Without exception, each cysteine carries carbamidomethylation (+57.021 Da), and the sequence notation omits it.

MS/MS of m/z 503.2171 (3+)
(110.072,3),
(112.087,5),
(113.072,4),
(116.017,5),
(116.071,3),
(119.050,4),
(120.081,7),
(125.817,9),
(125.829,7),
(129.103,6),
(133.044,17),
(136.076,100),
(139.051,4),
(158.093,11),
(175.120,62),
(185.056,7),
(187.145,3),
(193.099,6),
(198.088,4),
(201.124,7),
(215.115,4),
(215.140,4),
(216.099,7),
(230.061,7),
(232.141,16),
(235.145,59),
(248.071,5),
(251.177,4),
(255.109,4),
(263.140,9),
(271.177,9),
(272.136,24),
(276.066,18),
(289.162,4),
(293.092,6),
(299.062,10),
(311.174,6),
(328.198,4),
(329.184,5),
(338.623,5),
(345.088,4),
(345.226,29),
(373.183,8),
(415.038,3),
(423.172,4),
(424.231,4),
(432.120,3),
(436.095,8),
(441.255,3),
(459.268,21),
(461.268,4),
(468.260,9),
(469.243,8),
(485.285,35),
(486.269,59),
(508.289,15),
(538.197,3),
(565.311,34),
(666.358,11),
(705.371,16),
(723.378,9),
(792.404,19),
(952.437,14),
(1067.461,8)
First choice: YVCDCSGTGYLGR (confidence 99%)
Theoretical neutral mass: 1506.6231 Da | Matched intensity: 61% | Backbone bonds with an ion: 10 of 12 | Observed mass: 1506.629 Da
Fragment assignments: y1 = 175.12, y2 = 232.14, y3 = 345.23, y4 = 508.29, y5 = 565.31, y6 = 666.36, y7 = 723.38, b2 = 263.14, b3 = 423.17, b4 = 538.20, y1-NH3 = 158.09, y2-NH3 = 215.12, y3-NH3 = 328.20, y7-H2O = 705.37, y8-H2O = 792.40, y9-H2O = 952.44, y10-H2O = 1067.46, a2 = 235.15, GTG-H2O internal = 198.09, GTG internal = 216.10, CS-H2O internal = 230.06, CS internal = 248.07, CD internal = 276.07, CDC internal = 436.10, imm(R-NH3) = 112.09, imm(C(cam)) = 133.04, imm(Y) = 136.08

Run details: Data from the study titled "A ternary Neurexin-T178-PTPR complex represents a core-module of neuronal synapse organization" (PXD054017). Organisms in this study: Mus musculus and Rattus norvegicus. Enzymatic digestion was performed using trypsin. Fragmentation mode: HCD.